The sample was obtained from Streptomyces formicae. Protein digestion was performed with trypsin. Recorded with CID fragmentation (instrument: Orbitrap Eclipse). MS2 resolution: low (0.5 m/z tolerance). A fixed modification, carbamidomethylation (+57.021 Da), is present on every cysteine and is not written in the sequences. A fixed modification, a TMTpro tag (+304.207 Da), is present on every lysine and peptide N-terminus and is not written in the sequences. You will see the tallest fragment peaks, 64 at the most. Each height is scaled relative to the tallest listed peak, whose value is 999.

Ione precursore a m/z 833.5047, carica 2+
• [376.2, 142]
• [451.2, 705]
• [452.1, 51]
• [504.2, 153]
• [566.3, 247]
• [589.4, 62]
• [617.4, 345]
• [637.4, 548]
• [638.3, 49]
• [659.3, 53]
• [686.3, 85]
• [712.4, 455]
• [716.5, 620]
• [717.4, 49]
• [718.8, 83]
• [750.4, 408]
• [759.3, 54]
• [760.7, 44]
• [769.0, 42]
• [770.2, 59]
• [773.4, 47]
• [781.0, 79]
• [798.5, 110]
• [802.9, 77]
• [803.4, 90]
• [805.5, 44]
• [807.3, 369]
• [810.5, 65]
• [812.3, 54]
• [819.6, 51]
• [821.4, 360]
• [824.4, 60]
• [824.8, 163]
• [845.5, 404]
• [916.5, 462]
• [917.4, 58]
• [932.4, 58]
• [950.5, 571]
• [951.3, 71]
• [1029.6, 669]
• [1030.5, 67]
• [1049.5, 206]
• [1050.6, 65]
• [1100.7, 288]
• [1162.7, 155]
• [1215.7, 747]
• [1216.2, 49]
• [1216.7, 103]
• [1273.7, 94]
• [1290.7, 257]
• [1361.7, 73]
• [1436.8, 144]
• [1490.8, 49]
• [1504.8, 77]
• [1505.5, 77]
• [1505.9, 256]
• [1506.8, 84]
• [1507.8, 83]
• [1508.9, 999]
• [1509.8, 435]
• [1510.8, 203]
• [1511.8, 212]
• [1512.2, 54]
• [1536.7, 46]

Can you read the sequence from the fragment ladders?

The precursor at m/z 833.5047 with charge 2+ has a neutral mass of 1664.995 Da.

From a start of water plus a proton (19.018), the y ions read from the C-terminal end:
y1 451.2: +432.2 = K(+304.21)
y2 566.3: +115.1 = D
y3 637.4: +71.1 = A
y4 750.4: +113.0 = L/I
y5 821.4: +71.0 = A
y6 950.5: +129.1 = E
y7 1049.5: +99.0 = V
y8 1162.7: +113.2 = L/I
y9 1290.7: +128.0 = Q
Last y ion to whole peptide (MH+): 375.3 = A with the terminal +304.21

b series from the N-terminal end, starting value H+ (1.007):
b1 376.2: +375.2 = A with the terminal +304.21
b2 504.2: +128.0 = Q
b3 617.4: +113.2 = L/I
b4 716.5: +99.1 = V
b5 845.5: +129.0 = E
b6 916.5: +71.0 = A
b7 1029.6: +113.1 = L/I
b8 1100.7: +71.1 = A
b9 1215.7: +115.0 = D
From the last b ion to the whole peptide (MH+ - H2O): 432.3 = K(+304.21)

For the matched peptide, AQLVEAIADK, the calculated mass is 1664.996 Da. The mass differences alone cannot distinguish L from I.

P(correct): 99%
Interpreted peaks:
1215.7 b9
451.2 y1
1029.6 b7
716.5 b4
950.5 y6
637.4 y3
916.5 b6
750.4 y4
845.5 b5
821.4 y5
617.4 b3
1100.7 b8
1290.7 y9
566.3 y2
1049.5 y7
1162.7 y8
504.2 b2
376.2 b1
1273.7 y9-NH3
803.4 y5-H2O
1030.5 b7 iso1
1050.6 y7 iso1
589.4 a3
932.4 y6-H2O
917.4 b6 iso1
452.1 y1 iso1
638.3 y3 iso1
717.4 b4 iso1